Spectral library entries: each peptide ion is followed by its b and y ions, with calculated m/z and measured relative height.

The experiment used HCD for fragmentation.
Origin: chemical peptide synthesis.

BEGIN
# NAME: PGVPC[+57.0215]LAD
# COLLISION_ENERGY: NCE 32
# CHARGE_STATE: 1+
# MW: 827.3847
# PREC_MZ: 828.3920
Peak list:
155.08/2 b2
254.15/3 b3
318.17/2 y3
351.20/5 b4
478.20/3 y4
511.23/6 b5
575.25/100 y5
624.32/14 b6
674.32/6 y6
695.35/16 b7
END

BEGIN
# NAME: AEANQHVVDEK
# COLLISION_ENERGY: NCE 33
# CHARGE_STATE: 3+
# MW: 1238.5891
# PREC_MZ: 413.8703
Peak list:
147.11/44 y1
201.09/61 b2
272.12/3 b3
276.16/100 y2
363.69/6 y6^2+
391.18/32 y3
427.72/2 y7^2+
484.74/15 y8^2+
490.25/44 y4
520.26/24 y9^2+
584.78/3 y10^2+
589.32/35 y5
726.38/40 y6
854.44/5 y7
968.48/3 y8
END

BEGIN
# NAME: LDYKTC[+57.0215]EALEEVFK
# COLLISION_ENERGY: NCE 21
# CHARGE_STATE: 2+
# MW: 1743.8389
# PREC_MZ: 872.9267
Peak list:
147.11/2 y1
294.18/8 y2
392.18/4 b3
393.25/3 y3
520.28/5 b4
522.29/4 y4
621.32/4 b5
651.33/4 y5
676.81/3 b11^2+
677.34/8 y11^2+
726.34/3 b12^2+
758.87/100 y12^2+
764.42/2 y6
781.35/1 b6
816.38/4 y13^2+
835.46/5 y7
910.40/4 b7
964.50/3 y8
981.43/3 b8
1094.52/1 b9
1124.53/8 y9
1223.56/3 b10
1225.58/16 y10
1352.60/1 b11
1451.67/3 b12
END